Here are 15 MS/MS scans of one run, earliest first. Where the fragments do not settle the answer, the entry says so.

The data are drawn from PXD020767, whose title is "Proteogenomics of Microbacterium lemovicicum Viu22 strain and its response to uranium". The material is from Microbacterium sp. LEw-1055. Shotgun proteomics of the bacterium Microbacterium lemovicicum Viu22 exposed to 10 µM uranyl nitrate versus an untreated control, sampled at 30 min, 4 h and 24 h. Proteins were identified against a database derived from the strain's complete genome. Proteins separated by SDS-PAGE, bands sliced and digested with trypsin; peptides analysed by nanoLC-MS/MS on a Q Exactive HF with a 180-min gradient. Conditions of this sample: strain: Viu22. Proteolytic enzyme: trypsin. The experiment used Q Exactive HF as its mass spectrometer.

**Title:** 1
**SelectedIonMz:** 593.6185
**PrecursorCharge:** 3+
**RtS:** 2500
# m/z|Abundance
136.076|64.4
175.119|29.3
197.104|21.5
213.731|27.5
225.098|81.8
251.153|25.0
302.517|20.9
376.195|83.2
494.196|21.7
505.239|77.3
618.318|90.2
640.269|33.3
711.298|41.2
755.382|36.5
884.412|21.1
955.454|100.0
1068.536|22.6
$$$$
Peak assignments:
- y1, 175.119
- y4, 376.195
- y5, 505.239
- y6, 618.318
- y7, 755.382
- y8, 884.412
- y9, 955.454
- y10, 1068.536
- b2, 225.098
- b6, 640.269
- b7, 711.298
- b5-H2O, 494.196
- a2, 197.104
Proposed peptide: HSESAQAIAEHLEGSGR
Assignment confidence: confident
Modifications: none; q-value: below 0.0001; Measured neutral mass: 1777.834 Da

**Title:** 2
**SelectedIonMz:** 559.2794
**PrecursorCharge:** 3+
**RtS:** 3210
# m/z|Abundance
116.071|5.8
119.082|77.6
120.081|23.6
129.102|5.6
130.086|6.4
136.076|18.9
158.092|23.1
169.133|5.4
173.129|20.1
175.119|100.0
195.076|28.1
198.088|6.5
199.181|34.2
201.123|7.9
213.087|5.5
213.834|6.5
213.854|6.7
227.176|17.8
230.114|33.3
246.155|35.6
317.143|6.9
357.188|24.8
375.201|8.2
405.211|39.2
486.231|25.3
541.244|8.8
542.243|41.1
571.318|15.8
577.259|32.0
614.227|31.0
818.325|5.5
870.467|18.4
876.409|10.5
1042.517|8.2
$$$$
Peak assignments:
- y1, 175.119
- y3, 405.211
- y5, 577.259
- y8, 876.409
- b2, 230.114
- b3, 317.143
- y1-NH3, 158.092
- b2-NH3, 213.087
Proposed peptide: TQSIVDRLADGDTER
Assignment confidence: fairly confident
Modifications: none; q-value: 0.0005; Measured neutral mass: 1674.816 Da

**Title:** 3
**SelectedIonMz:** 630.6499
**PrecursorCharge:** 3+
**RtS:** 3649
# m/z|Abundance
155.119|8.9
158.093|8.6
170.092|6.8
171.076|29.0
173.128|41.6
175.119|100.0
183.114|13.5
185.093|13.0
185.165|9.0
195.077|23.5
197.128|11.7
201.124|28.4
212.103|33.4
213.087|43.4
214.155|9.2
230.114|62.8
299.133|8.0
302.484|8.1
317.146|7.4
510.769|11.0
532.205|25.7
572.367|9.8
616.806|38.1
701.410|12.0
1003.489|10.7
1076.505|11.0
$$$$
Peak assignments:
- y1, 175.119
- y5, 572.367
- y6, 701.410
- y9++, 510.769
- y11++, 616.806
- b2, 201.124
- y1-NH3, 158.093
- y9-NH3, 1003.489
- b2-H2O, 183.114
- a2, 173.128
- int DP-CO, 185.093
- int TQ-H2O, 212.103
- int DP, 213.087
- int TQ, 230.114
- int STQ, 317.146
- int PDFGD, 532.205
Proposed peptide: ISTQIDPDFGDEAAVRR
Assignment confidence: fairly confident
Modifications: none; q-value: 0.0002; Measured neutral mass: 1888.928 Da

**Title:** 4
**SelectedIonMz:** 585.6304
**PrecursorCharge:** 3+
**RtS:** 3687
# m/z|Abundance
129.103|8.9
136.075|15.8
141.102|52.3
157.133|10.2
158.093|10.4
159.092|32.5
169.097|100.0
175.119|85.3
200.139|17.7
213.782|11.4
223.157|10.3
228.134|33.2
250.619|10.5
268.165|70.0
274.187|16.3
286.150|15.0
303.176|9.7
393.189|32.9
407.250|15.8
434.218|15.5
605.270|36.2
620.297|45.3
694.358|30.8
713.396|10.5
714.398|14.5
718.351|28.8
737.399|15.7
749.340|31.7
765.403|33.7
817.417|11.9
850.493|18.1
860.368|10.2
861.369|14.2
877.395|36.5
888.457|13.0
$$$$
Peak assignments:
- y1, 175.119
- y2, 303.176
- y3, 434.218
- y4, 620.297
- y5, 749.340
- y6, 877.395
- b3, 407.250
- b6, 694.358
- b7, 765.403
- y1-NH3, 158.093
- y2-NH3, 286.150
- y6-NH3, 860.368
- b12-NH3++, 718.351
- imm. W, 159.092
Proposed peptide: RLHGTEALQEWMQR
Assignment confidence: confident
Modifications: none; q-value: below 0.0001; Measured neutral mass: 1753.869 Da

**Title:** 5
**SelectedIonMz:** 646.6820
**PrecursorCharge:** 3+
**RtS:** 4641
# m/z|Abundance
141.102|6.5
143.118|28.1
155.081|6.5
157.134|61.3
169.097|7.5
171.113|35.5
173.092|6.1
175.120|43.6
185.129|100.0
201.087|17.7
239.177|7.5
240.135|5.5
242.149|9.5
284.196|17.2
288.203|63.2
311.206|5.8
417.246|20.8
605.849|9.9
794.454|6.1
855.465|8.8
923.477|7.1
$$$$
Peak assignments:
- y1, 175.120
- y2, 288.203
- y3, 417.246
- y11++, 605.849
- b2, 185.129
- b3, 284.196
- y7-NH3, 855.465
- a2, 157.134
- int PA-CO, 141.102
- int AV-CO, 143.118
- int PA, 169.097
- int AV, 171.113
- int AE-CO, 173.092
- int AE, 201.087
- int PAA, 240.135
- int AVA, 242.149
Proposed peptide: IAVAEEDPAAVALRDELR
Assignment confidence: fairly confident
Modifications: none; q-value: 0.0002; Measured neutral mass: 1937.024 Da

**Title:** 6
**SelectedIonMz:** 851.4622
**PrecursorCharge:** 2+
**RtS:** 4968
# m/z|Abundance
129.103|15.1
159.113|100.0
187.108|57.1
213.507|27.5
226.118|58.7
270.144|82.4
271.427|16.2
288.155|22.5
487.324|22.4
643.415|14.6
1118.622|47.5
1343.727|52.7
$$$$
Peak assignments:
- y5, 487.324
- y7, 643.415
- y12, 1118.622
- y14, 1343.727
- b2, 187.108
- b3, 288.155
- y1-H2O, 129.103
- b3-H2O, 270.144
- a2, 159.113
- int PQ, 226.118
Proposed peptide: SVTAPQGFEAAGVVAGLK
Assignment confidence: fairly confident
Modifications: none; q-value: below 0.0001; Measured neutral mass: 1700.910 Da

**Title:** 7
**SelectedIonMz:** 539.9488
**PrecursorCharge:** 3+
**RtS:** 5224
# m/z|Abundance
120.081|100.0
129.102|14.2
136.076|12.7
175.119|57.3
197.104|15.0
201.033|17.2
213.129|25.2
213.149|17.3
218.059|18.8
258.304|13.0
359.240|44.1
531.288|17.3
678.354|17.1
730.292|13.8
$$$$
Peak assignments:
- y1, 175.119
- y3, 359.240
- y5, 531.288
- y6, 678.354
- b2, 218.059
- imm. F, 120.081
Proposed peptide: GC(cam)LGRPWLFGDLAR
Assignment confidence: fairly confident
Modifications: carbamidomethylation on C2; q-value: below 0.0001; Measured neutral mass: 1616.825 Da

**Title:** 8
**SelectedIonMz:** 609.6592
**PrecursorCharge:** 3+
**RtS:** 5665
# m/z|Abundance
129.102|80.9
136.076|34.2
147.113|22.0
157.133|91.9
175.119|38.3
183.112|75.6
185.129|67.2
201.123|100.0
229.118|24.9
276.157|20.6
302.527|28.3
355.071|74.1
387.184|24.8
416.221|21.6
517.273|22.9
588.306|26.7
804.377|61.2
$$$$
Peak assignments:
- y1, 175.119
- y4, 416.221
- y5, 517.273
- y6, 588.306
- y8, 804.377
- b2, 185.129
- a2, 157.133
- int LS-H2O, 183.112
- int LS, 201.123
- int DI, 229.118
- int GLSE, 387.184
Proposed peptide: AIAADIVAQGLSEATSPGR
Assignment confidence: fairly confident
Modifications: none; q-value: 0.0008; Measured neutral mass: 1825.956 Da

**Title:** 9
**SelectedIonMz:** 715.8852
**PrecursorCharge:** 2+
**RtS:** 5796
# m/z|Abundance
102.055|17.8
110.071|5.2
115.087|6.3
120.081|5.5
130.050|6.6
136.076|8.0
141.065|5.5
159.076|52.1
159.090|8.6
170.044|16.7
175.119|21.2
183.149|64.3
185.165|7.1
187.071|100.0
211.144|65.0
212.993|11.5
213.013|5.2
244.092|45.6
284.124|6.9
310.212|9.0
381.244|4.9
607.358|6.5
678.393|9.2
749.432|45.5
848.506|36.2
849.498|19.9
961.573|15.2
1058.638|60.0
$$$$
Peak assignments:
- y1, 175.119
- y5, 607.358
- y6, 678.393
- y7, 749.432
- y8, 848.506
- y9, 961.573
- y10, 1058.638
- b2, 187.071
- b3, 244.092
- a2, 159.076
- int PL-CO, 183.149
- int PL, 211.144
- int GEP, 284.124
- int PLV, 310.212
- imm. E, 102.055
- imm. F, 120.081
Proposed peptide: DAGEPLVAASVVFR
Assignment confidence: confident
Modifications: none; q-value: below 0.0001; Measured neutral mass: 1429.756 Da

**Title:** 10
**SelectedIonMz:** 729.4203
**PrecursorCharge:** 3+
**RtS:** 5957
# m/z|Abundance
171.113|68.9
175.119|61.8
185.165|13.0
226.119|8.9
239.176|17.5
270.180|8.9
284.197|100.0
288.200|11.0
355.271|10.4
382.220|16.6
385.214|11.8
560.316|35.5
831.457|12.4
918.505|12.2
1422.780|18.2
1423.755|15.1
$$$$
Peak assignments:
- y1, 175.119
- y2, 288.200
- y5, 560.316
- y8, 831.457
- y9, 918.505
- y13, 1422.780
- b2, 171.113
- b3, 284.197
- y3-NH3, 385.214
- int PQ, 226.119
- int GLV, 270.180
- int PQR, 382.220
Proposed peptide: IGLVPQRPFLFSGTIASNLR
Assignment confidence: fairly confident
Modifications: none; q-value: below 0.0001; Measured neutral mass: 2185.239 Da

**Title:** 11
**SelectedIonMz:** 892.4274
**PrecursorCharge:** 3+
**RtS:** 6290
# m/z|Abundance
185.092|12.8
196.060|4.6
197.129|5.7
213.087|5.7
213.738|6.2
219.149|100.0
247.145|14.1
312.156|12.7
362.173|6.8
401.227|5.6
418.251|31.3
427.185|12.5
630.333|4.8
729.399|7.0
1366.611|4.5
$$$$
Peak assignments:
- y3, 418.251
- y5, 630.333
- y6, 729.399
- b2, 247.145
- b3, 362.173
- y3-NH3, 401.227
- a2, 219.149
- int DP-CO, 185.092
- int PV, 197.129
- int DP, 213.087
- int VDP, 312.156
- int DPVD, 427.185
Proposed peptide: FVDPVDDEVYLYSQFEVPDSRR
Assignment confidence: tentative
Measured neutral mass: 2674.260 Da

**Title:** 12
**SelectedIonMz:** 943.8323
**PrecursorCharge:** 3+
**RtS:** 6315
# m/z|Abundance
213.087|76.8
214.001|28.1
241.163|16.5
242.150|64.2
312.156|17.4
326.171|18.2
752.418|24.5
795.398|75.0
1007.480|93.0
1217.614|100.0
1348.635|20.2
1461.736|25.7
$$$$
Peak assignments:
- y7, 795.398
- y9, 1007.480
- y11, 1217.614
- y12, 1348.635
- b3, 242.150
- int PD, 213.087
- int VEP, 326.171
Proposed peptide: VAALFVEPIKGEAGVMPLPDGYLESAR
Assignment confidence: tentative
Measured neutral mass: 2828.475 Da

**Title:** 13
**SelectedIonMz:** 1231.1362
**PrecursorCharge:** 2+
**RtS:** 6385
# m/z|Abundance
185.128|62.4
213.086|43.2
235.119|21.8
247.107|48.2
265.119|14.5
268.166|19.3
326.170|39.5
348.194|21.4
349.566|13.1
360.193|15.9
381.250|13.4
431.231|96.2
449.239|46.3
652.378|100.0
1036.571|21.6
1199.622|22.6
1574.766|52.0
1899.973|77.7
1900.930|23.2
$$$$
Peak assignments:
- y6, 652.378
- y10, 1036.571
- y11, 1199.622
- y14, 1574.766
- y17, 1899.973
- b2, 185.128
- b3, 348.194
- b4, 449.239
- b4-H2O, 431.231
- int PD, 213.086
- int PH, 235.119
- int YT-H2O, 247.107
- int YT, 265.119
- int LPD, 326.170
Proposed peptide: AIYTLPDLPYDYAALEPHISAK
Assignment confidence: fairly confident
Modifications: none; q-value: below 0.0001; Measured neutral mass: 2460.258 Da

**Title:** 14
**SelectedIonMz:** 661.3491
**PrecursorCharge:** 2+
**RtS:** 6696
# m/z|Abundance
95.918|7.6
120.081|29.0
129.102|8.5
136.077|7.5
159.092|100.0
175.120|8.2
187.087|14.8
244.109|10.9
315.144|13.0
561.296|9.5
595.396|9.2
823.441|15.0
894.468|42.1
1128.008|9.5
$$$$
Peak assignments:
- y1, 175.120
- y5, 561.296
- y7, 823.441
- y8, 894.468
- b3, 315.144
- int GW, 244.109
- imm. Y, 136.077
- imm. W, 159.092
Proposed peptide: AGWLAYVESLGR
Assignment confidence: fairly confident
Modifications: none; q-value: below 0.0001; Measured neutral mass: 1320.684 Da

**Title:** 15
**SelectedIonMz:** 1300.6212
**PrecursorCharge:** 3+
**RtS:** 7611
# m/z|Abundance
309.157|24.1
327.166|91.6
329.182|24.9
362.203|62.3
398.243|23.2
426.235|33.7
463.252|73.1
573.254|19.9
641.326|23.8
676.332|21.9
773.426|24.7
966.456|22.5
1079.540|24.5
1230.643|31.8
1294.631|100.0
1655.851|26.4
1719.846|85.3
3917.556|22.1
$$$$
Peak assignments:
- y4, 362.203
- y5, 463.252
- y9, 966.456
- y10, 1079.540
- y12, 1294.631
- y16, 1719.846
- b3, 329.182
- b5, 573.254
- y16-CH4SO, 1655.851
- int PTQ-H2O, 309.157
- int PTQ, 327.166
- int PTQV, 426.235
- int PTQVSQ, 641.326
Proposed peptide: SQLEDLGYQVDLQYANDDIPTQVSQIENM(ox)ITSGAK
Assignment confidence: tentative
Measured neutral mass: 3898.842 Da